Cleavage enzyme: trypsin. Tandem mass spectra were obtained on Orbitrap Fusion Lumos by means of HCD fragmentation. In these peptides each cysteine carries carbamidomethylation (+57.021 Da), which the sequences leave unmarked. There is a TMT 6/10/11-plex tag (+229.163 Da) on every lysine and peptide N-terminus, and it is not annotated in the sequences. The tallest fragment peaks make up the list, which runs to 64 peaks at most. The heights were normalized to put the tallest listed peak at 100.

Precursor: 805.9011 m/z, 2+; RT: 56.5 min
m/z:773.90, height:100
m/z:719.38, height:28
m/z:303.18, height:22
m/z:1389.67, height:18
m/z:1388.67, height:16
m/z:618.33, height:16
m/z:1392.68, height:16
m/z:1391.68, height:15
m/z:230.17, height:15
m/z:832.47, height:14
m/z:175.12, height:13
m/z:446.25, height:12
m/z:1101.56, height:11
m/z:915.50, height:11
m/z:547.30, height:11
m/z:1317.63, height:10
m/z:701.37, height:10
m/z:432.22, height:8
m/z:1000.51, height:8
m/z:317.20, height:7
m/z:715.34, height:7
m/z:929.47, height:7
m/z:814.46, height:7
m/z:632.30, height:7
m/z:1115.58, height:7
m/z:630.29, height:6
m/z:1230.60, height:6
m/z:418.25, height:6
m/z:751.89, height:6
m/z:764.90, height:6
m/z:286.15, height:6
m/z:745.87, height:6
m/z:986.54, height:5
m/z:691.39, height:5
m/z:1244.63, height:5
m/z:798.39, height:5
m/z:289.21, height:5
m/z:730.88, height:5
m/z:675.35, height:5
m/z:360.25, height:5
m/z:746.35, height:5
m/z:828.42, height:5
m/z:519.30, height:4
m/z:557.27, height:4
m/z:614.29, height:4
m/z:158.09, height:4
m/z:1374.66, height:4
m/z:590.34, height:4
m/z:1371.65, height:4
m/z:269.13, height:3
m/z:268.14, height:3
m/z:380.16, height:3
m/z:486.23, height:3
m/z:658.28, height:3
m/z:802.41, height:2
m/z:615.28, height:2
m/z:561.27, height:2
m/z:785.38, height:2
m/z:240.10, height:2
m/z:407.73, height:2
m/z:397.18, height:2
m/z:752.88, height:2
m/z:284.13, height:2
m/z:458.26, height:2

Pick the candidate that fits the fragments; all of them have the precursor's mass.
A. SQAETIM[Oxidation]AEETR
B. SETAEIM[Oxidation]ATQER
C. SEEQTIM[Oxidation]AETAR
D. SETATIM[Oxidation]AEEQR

SETATIM[Oxidation]AEEQR, choice D. How many b and y ions does each candidate match? 2 for A, 6 for B, 3 for C and 11 for D.

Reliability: confident, 99%
Annotated peaks:
y1 +R: 175.12
y2 +Q: 303.18
y3 +E: 432.22
y4 +E: 561.27
y5 +A: 632.30
b1 +S: 317.20
b2 +E: 446.25
b3 +T: 547.30
b4 +A: 618.33
b5 +T: 719.38
b6 +I: 832.47
y1-NH3: 158.09
y2-NH3: 286.15
y5-H2O: 614.29
y5-NH3: 615.28
y6-CH4SO: 715.34
y7-CH4SO: 828.42
y8-CH4SO: 929.47
y9-CH4SO: 1000.51
y10-CH4SO: 1101.56
y11-CH4SO: 1230.60
b5-H2O: 701.37
b6-H2O: 814.46
b7-CH4SO: 915.50
b8-CH4SO: 986.54
b9-CH4SO: 1115.58
b10-CH4SO: 1244.63
a1: 289.21
a2: 418.25
a3: 519.30
a4: 590.34
a5: 691.39
prec-CH4SO++: 773.90
whole tag: 230.17